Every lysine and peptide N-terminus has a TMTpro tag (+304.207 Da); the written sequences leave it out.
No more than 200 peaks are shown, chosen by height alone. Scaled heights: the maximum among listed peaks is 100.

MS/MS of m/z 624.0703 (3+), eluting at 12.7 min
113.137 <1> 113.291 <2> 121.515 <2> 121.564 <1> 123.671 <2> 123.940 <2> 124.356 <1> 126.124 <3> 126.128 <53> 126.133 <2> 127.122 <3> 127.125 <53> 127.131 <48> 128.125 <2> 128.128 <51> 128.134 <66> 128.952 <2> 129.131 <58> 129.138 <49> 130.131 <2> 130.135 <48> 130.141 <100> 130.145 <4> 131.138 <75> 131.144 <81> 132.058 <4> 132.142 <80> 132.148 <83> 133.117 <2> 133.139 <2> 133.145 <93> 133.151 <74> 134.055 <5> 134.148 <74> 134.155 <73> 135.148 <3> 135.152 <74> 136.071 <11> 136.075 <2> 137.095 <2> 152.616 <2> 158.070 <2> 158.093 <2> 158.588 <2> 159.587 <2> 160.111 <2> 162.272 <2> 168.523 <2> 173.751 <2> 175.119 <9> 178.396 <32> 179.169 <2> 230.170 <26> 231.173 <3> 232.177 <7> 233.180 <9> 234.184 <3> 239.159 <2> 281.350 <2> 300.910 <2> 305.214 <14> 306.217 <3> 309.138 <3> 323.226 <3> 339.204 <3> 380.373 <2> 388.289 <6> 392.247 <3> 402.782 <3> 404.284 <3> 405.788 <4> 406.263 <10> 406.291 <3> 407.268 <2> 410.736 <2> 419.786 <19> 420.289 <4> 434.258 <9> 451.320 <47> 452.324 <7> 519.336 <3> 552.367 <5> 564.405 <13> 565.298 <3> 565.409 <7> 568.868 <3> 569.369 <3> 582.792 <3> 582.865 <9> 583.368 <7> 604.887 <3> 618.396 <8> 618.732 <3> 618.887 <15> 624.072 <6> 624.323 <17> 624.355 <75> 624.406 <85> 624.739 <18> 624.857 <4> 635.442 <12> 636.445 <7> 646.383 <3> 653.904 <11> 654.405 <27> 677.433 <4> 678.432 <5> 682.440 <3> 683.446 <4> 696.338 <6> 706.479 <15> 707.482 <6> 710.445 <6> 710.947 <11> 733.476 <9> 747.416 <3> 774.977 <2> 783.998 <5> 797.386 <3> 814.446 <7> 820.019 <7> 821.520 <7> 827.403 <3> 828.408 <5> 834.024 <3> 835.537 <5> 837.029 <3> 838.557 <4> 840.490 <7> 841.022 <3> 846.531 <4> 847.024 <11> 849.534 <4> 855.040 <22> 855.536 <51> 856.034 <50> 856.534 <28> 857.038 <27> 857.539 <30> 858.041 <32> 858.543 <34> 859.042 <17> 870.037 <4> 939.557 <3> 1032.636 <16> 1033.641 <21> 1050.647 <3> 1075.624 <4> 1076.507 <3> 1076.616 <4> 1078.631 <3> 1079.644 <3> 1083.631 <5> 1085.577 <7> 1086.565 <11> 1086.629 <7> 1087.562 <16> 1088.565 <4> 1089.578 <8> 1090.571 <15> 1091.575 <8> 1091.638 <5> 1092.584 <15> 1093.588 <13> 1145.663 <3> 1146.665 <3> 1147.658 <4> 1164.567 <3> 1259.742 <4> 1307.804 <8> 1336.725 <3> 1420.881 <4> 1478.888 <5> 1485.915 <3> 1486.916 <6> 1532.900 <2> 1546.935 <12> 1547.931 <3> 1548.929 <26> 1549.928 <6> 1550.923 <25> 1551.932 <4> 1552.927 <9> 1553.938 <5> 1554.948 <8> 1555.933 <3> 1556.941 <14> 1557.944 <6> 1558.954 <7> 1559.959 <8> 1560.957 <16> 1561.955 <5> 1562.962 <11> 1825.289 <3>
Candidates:
* TKPTQAAIK (confidence 99%)
Molecular formula: C66[13C]21H151N15[15N]6O22
Calculated mass: 1869.1869 Da
Bond coverage: 6 of 8
Order not fixed by the main ion series: P3-Q5
Interpreted peaks:
126.12,reporter ion
126.13,reporter ion
126.13,reporter ion
127.12,reporter ion
127.13,reporter ion
127.13,reporter ion
128.13,reporter ion
128.13,reporter ion
128.13,reporter ion
129.13,reporter ion
129.14,reporter ion
130.13,reporter ion
130.14,reporter ion
130.14,reporter ion
130.15,reporter ion
131.14,reporter ion
131.14,reporter ion
132.14,reporter ion
132.15,reporter ion
133.14,reporter ion
133.15,reporter ion
133.15,reporter ion
134.15,reporter ion
134.16,reporter ion
135.15,reporter ion
135.15,reporter ion
305.21,tag ion
306.22,tag ion M+1
406.26,b1
407.27,b1 M+1
419.79,b2²⁺
420.29,b2²⁺ M+1
451.32,y1
452.32,y1 M+1
564.41,y2
565.41,y2 M+1
582.87,b5²⁺
583.37,b5²⁺ M+1
624.07,parent³⁺
635.44,y3
636.45,y3 M+1
653.90,b7²⁺
706.48,y4
707.48,y4 M+1
710.45,b8²⁺
838.56,b2
1032.64,y7

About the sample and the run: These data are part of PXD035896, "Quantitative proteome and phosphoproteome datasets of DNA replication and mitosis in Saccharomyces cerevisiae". Derived from Saccharomyces cerevisiae. Cells harvested by centrifugation, rinsed with 20% TCA, digested, TMT-labelled and multiplexed; proteome and phosphopeptide-enriched fractions analysed on Orbitrap Fusion Lumos and Orbitrap Eclipse. Sample details: strain: W303; material: cells; genotype: wild type; medium: YEPD (yeast extract, peptone, glucose); method: TMT isobaric labelling. Protease used: trypsin. The spectra were recorded with HCD fragmentation.